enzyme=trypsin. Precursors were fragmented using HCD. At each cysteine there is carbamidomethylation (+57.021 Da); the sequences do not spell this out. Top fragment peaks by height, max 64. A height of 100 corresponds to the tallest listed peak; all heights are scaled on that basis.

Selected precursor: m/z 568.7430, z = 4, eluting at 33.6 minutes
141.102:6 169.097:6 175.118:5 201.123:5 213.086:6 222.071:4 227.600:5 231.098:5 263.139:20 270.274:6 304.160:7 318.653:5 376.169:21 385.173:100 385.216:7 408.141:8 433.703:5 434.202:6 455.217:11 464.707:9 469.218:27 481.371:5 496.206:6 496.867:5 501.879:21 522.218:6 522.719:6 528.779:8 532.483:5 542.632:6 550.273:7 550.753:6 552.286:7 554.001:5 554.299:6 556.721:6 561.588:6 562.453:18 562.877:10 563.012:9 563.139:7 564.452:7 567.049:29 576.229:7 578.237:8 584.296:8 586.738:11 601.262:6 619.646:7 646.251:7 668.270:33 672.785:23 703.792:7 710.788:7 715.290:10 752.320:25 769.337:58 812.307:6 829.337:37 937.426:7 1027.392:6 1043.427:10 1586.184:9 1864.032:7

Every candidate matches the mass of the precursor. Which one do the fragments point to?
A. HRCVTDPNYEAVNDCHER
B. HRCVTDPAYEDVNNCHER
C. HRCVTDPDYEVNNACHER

Choice B (HRCVTDPAYEDVNNCHER).

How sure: 0.90
Identified fragments: internal PA-CO at 141.102, internal PA at 169.097, y1 at 175.118, internal VT at 201.123, internal DP at 213.086, b3++ at 227.600, y2 at 304.160, b5-H2O++ at 318.653, b6-H2O++ at 376.169, b6++ at 385.173, internal YED at 408.141, b7++ at 433.703, b7++ M+1 at 434.202, y7++ at 464.707, b8++ at 469.218, y12+++ at 501.879, y8++ at 522.218, y8++ M+1 at 522.719, b9++ at 550.753, internal PAYED at 576.229, y9++ at 586.738, y10++ at 668.270, b11++ at 672.785, y11++ at 703.792, y5 at 715.290, y12++ at 752.320, b6 at 769.337, y6-NH3 at 812.307, y6 at 829.337, b8 at 937.426, y8 at 1043.427